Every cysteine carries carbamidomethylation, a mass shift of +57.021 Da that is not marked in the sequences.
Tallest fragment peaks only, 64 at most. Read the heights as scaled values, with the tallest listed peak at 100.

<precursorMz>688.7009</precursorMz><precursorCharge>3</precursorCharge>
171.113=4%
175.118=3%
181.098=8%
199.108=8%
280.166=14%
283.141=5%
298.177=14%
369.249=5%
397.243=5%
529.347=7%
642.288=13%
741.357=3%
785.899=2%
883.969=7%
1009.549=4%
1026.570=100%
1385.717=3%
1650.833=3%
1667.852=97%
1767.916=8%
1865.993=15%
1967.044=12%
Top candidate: PTVVPANPFDPREDAAVLR
Estimated probability: 99%
Modifications: none | Bond coverage: 9 of 18 | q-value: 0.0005 | Precursor neutral mass: 2063.081 Da | Residues whose order the peaks leave open: A6-N7, P8-D10, P11-D14, A15-L18
Interpreted peaks:
171.113=4% (a2)
175.118=3% (y1)
181.098=8% (b2-H2O)
199.108=8% (b2)
280.166=14% (b3-H2O)
283.141=5% (int(PAN))
298.177=14% (b3)
369.249=5% (a4)
397.243=5% (b4)
529.347=7% (y5)
642.288=13% (int(PANPFD))
741.357=3% (none)
785.899=2% (y14++)
883.969=7% (y16++)
1009.549=4% (y9-NH3)
1026.570=100% (y9)
1385.717=3% (y12)
1650.833=3% (y15-NH3)
1667.852=97% (y15)
1767.916=8% (none)
1865.993=15% (y17)
1967.044=12% (y18)

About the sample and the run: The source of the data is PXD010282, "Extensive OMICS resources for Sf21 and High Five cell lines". The study covers Spodoptera frugiperda and Trichoplusia ni. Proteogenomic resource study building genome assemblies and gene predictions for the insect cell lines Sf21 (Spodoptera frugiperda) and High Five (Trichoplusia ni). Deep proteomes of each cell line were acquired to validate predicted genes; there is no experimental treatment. Sample conditions: strain: High Five; material: cells; extract: tryptic peptides, high pH reversed-phase prefractionated; method: MaxQuant Andromeda peak list, HCD FTMS. Proteolysis was carried out with trypsin. Processing: isotope clusters collapsed and converted to charge 1; other peaks left as measured.